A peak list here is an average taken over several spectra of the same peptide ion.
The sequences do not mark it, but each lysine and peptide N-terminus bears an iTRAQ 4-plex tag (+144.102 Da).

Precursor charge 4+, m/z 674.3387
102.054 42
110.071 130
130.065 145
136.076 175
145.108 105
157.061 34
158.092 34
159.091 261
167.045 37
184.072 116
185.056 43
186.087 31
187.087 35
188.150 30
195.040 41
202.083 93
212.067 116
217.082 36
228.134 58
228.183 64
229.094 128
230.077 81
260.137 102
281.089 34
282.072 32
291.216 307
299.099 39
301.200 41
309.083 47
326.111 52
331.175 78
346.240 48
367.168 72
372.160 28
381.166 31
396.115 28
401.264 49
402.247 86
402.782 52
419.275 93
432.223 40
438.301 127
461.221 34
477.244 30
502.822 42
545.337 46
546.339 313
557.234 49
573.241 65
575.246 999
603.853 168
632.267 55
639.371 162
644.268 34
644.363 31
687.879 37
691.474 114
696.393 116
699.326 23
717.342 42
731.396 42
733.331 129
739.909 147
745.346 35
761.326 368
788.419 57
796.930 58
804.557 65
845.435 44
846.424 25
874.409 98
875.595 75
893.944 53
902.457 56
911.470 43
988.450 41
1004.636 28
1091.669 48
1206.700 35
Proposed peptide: DAEDWLNNNSNADSEALKQK, secure, 99%
Chemical formula: C105[13C]9H180N31[15N]3O41 | Monoisotopic mass: 2693.3258 Da | Matched intensity: 74%
Explained peaks: 291.22 y1; 419.28 y2; 691.47 y3; 346.24 y3 2+; 804.56 y4; 402.78 y4 2+; 875.60 y5; 438.30 y5 2+; 1004.64 y6; 502.82 y6 2+; 1091.67 y7; 546.34 y7 2+; 1206.70 y8; 603.85 y8 2+; 639.37 y9 2+; 696.39 y10 2+; 739.91 y11 2+; 796.93 y12 2+; 260.14 b1; 331.18 b2; 575.25 b4; 761.33 b5; 874.41 b6; 988.45 b7; 401.26 y2-H2O; 402.25 y2-NH3; 687.88 y10-NH3 2+; 731.40 y11-NH3 2+; 788.42 y12-NH3 2+; 845.44 y13-NH3 2+; 902.46 y14-NH3 2+; 557.23 b4-H2O; 432.22 a3; 733.33 a5; 846.42 a6; 158.09 internal-NA-CO; 184.07 internal-NS-H2O; 186.09 internal-NA; 202.08 internal-NS; 217.08 internal-SE; 228.13 internal-LN; 229.09 internal-NN; 102.05 immonium E; 159.09 immonium W; 145.11 tag ion

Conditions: The biological material was derived from Plasmodium falciparum. Method used for fragmentation: HCD.